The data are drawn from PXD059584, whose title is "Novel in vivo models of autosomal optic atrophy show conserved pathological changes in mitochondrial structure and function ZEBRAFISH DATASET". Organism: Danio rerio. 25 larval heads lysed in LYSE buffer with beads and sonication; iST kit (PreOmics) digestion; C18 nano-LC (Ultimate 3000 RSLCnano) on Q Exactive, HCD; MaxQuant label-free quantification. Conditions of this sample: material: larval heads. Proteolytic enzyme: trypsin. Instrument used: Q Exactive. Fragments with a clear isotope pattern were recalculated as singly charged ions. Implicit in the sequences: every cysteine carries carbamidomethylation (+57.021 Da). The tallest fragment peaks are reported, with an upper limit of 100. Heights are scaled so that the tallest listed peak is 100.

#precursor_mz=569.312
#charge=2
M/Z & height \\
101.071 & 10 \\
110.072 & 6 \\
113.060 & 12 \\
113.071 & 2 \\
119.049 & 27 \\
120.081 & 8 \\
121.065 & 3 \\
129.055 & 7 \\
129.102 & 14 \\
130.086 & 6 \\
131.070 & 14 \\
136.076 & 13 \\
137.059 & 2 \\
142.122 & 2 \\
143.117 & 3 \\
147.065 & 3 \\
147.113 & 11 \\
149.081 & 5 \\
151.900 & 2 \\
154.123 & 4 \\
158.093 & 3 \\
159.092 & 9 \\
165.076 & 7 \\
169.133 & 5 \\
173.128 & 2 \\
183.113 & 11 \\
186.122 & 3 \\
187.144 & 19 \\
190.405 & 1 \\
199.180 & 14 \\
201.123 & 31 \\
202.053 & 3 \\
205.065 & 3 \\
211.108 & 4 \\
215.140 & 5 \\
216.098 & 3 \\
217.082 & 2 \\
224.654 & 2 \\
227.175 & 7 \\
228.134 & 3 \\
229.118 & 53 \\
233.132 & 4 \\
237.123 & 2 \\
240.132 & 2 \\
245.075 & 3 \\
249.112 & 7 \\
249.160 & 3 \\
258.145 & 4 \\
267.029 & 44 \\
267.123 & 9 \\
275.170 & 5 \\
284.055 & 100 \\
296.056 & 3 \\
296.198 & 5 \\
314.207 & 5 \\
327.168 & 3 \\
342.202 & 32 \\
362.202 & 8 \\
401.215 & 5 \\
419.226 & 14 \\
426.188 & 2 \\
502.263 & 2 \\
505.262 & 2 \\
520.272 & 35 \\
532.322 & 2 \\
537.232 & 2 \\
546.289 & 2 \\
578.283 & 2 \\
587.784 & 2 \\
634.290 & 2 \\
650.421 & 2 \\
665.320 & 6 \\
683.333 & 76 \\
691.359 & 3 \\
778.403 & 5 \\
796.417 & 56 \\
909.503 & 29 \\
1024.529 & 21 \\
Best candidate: IDILYTGSQK, secure, 99%
Chemical formula: C51H84N12O17
Monoisotopic mass: 1136.6077 Da
Backbone bonds with an ion: 9 of 9
Measured neutral mass: 1136.609 Da
What each peak is:
147.113  y1
275.170  y2
362.202  y3
419.226  y4
520.272  y5
683.333  y6
796.417  y7
909.503  y8
1024.529  y9
229.118  b2
342.202  b3
129.102  y1-H2O
130.086  y1-NH3
258.145  y2-NH3
401.215  y4-H2O
502.263  y5-H2O
665.320  y6-H2O
778.403  y7-H2O
211.108  b2-H2O
201.123  a2
314.207  a3
199.180  int IL-CO
216.098  int SQ
227.175  int IL
505.262  int DILY
101.071  immonium Q
136.076  immonium Y